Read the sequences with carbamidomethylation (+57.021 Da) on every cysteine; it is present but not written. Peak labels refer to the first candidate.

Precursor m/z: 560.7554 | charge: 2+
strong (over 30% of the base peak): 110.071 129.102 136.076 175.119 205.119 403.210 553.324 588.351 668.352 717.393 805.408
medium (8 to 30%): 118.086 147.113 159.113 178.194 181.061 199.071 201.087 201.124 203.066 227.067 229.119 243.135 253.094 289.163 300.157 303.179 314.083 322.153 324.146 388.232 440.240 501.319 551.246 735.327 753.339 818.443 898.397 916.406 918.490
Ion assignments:
- 118.086: y1
- 205.119: y2
- 322.153: b3
- 753.339: b7
- 916.406: b8
- 735.327: b7-H2O
- 898.397: b8-H2O
- 110.071: immonium H
- 136.076: immonium Y
Potential peptides:
* SPHWGSTYSV (prob. 75%)
Observed mass: 1119.496 Da

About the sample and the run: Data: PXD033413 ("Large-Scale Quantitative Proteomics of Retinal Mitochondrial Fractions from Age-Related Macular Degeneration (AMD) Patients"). Sample species: Homo sapiens. The sample: material: retinal pigment epithelium, organelle-enriched fraction; clinical group: early AMD (Minnesota Grading System stage 2). The proteins underwent trypsin digestion. Spectra were acquired on Orbitrap Fusion Lumos.